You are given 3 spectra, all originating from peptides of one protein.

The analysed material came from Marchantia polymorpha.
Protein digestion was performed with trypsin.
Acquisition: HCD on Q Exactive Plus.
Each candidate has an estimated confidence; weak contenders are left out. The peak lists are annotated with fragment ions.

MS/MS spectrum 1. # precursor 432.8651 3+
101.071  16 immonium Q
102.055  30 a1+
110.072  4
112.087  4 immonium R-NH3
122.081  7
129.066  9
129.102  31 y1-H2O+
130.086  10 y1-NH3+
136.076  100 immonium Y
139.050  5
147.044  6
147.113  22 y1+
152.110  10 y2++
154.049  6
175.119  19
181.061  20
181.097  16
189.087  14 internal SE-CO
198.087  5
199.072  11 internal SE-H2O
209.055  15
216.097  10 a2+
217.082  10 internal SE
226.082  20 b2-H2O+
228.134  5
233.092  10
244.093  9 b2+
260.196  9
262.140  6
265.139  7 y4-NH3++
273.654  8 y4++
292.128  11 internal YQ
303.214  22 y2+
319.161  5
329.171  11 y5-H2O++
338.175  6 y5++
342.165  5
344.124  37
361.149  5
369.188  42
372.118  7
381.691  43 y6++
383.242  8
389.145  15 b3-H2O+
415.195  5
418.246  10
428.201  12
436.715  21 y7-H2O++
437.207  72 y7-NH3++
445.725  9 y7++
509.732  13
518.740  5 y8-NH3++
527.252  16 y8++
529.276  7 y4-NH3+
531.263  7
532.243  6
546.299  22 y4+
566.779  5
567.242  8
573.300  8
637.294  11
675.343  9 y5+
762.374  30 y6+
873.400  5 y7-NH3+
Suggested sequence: ENYQSEQDRK
Assignment confidence: 99%

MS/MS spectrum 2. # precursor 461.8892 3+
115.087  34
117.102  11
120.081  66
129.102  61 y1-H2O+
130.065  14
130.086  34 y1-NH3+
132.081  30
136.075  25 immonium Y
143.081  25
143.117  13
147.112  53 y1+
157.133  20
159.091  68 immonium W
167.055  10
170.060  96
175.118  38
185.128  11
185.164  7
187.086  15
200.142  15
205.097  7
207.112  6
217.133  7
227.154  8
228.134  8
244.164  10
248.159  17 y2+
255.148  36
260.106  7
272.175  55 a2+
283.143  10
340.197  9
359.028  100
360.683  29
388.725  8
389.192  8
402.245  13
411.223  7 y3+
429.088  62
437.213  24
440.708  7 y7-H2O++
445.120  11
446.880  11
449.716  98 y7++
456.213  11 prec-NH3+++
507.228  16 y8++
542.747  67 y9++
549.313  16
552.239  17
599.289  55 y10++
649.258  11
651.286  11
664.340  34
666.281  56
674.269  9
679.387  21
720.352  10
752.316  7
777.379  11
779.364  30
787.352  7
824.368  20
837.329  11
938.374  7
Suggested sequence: WIADSRDEYTK
Assignment confidence: 99%

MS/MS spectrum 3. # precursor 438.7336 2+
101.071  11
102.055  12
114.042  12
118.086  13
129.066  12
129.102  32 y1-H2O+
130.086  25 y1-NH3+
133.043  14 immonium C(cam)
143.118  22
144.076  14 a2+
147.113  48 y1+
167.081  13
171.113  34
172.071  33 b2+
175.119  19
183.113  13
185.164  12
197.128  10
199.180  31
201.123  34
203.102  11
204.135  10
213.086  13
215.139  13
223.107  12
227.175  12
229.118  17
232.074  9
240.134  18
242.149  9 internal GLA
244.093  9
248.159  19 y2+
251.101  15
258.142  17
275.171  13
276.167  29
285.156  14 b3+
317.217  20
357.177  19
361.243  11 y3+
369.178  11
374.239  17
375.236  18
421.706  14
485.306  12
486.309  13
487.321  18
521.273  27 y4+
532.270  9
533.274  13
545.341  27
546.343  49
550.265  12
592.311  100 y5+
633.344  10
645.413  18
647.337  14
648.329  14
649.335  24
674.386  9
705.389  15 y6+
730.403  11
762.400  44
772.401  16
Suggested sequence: NGLAC[Carbamidomethyl]LTK
Assignment confidence: 99%

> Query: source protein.
Succinate dehydrogenase [ubiquinone] iron-sulfur subunit, mitochondrial (AXG93_2278s1690, A0A176WFR5).

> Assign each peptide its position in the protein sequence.
NGLACLTK (132-139), ENYQSEQDRK (192-201), WIADSRDEYTK (241-251).

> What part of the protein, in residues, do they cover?
Covered: 29 of 296 residues = 10%.